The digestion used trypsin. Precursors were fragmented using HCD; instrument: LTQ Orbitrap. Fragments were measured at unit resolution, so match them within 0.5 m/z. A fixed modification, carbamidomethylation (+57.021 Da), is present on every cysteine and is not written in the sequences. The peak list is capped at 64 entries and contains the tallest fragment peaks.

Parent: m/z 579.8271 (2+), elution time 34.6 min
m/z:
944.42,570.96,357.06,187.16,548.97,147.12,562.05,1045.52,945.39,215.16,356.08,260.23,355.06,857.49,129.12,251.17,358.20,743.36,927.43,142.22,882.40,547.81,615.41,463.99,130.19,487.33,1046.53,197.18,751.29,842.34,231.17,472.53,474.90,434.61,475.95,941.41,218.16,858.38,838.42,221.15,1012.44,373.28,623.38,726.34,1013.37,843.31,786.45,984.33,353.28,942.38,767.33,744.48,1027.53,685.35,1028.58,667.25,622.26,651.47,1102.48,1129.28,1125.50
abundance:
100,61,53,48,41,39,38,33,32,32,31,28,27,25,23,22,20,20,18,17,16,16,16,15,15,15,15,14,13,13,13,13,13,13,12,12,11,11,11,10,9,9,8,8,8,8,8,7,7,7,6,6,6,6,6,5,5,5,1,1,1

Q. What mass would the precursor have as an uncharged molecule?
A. By the relation M = (m/z − 1.00728) × 2, M is 1157.640 Da.

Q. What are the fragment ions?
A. y1 +K 147.12 | y2 +L 260.23 | y3 +I 373.28 | y4 +N 487.33 | y5 +Q 615.41 | y6 +Q 743.36 | y7 +N 857.49 | y8 +S 944.42 | y9 +T 1045.52 | b2 +LT 215.16 | b7 786.45 | b9 +IL 1012.44 | y1-H2O 129.12 | y6-NH3 726.34 | y8-NH3 927.43 | y9-H2O 1027.53 | b2-H2O 197.18 | b8-NH3 882.40 | a2 187.16 | precursor-H2O²⁺ 570.96 | y6+i 744.48 | y7+i 858.38 | y8+i 945.39 | y9+i 1046.53

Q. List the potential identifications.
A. {"LTSNQQNILK": "very high"}

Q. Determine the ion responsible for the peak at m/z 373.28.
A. m/z 373.28 = y3; the last 3 residues (ILK), charge 1+.

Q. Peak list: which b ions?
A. b2, b7 and b9.